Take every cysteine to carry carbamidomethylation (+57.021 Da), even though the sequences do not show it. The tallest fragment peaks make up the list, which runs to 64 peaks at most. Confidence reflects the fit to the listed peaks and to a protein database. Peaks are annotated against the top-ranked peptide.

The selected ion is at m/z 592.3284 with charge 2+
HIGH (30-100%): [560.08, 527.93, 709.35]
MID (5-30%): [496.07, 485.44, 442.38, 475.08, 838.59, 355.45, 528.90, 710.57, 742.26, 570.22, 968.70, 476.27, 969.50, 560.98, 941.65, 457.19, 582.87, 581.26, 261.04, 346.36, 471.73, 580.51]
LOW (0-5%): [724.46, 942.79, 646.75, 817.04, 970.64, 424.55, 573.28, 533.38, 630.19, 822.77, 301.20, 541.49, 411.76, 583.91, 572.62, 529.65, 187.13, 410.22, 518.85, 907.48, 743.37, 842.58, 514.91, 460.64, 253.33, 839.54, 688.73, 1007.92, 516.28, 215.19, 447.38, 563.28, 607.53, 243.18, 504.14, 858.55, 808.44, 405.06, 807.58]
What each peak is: 442.38 y4; 709.35 y7 +PAV; 355.45 y7(2+); 838.59 y8 +E; 485.44 y9(2+) +M; 215.19 b2 +TL; 475.08 b4 +ME; 742.26 b7 +PAV; 457.19 b4-H2O; 724.46 b7-H2O; 187.13 a2; 743.37 b7 isotope
Best hit: TLMEPAVPVAR (prob. 99%)
Mass error: -0.7 ppm; Intensity explained: 32%; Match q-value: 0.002; Species: Serendipita vermifera; Measured neutral mass: 1182.642 Da; Order not shown by the fragments: T1-L2, P5-V7, P8-R11

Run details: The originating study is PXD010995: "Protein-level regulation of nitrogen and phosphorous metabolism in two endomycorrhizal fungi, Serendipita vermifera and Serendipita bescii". This one is from Serendipita vermifera MAFF 305830. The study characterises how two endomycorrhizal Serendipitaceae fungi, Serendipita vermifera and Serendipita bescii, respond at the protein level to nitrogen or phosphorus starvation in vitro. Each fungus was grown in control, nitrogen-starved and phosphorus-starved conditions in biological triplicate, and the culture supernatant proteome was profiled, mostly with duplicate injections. The sample: method: 2D LC-MS/MS, LTQ Orbitrap. Digestion was done with trypsin. Fragment masses are of low resolution, good to about 0.5 m/z.